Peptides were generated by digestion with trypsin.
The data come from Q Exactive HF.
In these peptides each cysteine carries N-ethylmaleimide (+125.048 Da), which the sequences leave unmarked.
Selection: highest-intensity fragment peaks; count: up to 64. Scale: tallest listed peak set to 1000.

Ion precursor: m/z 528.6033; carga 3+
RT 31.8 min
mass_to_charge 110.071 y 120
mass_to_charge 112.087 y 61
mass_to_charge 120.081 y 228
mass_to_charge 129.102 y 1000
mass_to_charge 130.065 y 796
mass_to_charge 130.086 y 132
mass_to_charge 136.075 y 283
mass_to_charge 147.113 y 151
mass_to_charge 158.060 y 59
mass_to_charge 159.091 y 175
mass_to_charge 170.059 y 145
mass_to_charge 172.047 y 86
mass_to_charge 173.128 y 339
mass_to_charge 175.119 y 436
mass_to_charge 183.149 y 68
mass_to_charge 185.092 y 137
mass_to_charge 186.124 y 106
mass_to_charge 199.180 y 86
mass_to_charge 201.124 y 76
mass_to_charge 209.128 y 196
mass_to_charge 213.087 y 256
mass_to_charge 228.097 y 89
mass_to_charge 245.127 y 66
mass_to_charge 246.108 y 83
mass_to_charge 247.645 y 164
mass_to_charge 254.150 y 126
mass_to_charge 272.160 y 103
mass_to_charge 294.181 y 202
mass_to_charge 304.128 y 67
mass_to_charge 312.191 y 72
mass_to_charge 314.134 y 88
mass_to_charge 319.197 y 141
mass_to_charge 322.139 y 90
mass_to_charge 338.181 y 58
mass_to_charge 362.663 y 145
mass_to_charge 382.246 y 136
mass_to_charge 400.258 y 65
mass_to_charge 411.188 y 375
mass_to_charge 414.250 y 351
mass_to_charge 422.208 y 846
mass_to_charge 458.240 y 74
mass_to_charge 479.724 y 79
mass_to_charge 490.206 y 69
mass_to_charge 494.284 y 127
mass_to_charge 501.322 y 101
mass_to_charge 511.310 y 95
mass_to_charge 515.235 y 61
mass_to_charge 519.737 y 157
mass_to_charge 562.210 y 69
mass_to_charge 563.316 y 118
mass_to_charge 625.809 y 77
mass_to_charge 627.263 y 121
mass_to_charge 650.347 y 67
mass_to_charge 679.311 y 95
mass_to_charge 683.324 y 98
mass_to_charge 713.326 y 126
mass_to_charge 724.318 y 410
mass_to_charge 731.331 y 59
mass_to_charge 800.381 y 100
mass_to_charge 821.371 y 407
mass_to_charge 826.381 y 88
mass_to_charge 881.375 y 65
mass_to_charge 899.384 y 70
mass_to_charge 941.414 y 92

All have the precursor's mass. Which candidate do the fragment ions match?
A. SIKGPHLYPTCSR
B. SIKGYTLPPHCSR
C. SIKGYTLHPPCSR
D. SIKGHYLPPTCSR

SIKGYTLPPHCSR, choice B.

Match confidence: firm
Identified fragments: 175.119 y1 | 490.206 y3 | 627.263 y4 | 314.134 y4++ | 724.318 y5 | 362.663 y5++ | 821.371 y6 | 411.188 y6++ | 201.124 b2 | 650.347 b6 | 245.127 y2-NH3 | 312.191 b3-NH3 | 173.128 a2 | 304.128 int. GYT-H2O | 322.139 int. GYT | 110.071 immonium H | 112.087 immonium R-NH3 | 136.075 immonium Y